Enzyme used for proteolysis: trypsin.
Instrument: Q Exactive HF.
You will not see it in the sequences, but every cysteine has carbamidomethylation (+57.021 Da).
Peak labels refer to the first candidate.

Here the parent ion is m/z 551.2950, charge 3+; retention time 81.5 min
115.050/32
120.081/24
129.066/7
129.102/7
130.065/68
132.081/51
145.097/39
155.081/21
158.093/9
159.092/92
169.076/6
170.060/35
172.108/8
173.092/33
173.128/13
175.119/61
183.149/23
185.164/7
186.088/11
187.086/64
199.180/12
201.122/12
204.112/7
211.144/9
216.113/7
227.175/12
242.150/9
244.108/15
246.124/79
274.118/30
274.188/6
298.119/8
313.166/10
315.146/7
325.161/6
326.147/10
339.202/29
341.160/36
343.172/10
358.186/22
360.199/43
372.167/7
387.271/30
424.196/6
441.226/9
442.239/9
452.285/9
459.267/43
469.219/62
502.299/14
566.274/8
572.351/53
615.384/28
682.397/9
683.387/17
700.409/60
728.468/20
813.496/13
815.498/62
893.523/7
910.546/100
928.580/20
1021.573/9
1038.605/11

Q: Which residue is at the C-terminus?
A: Residue: arginine (R).

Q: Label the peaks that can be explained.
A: 175.119 (y1 +R); 360.199 (y3 +GQ); 459.267 (y4 +V); 572.351 (y5 +L); 700.409 (y6 +Q); 813.496 (y7 +L); 910.546 (y8 +P); 1038.605 (y9 +Q); 274.118 (b2 +SW); 158.093 (y1-NH3); 442.239 (y4-NH3); 683.387 (y6-NH3); 893.523 (y8-NH3); 1021.573 (y9-NH3); 246.124 (a2); 155.081 (internal PG); 183.149 (internal PL-CO); 186.088 (internal GQ); 211.144 (internal PL); 216.113 (internal GW-CO); 242.150 (internal LQ); 244.108 (internal GW); 315.146 (internal WQ); 339.202 (internal QPL); 341.160 (internal WPG); 372.167 (internal GWQ); 452.285 (internal PLQL); 469.219 (internal PGWQ); 566.274 (internal PGWQP); 159.092 (imm W)

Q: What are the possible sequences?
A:
1. SWPGWQPLQLVGQR - 98%

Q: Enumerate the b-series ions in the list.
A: b2.

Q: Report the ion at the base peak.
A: At m/z 910.546: y8, corresponding to the last 8 residues (PLQLVGQR), charge 1+.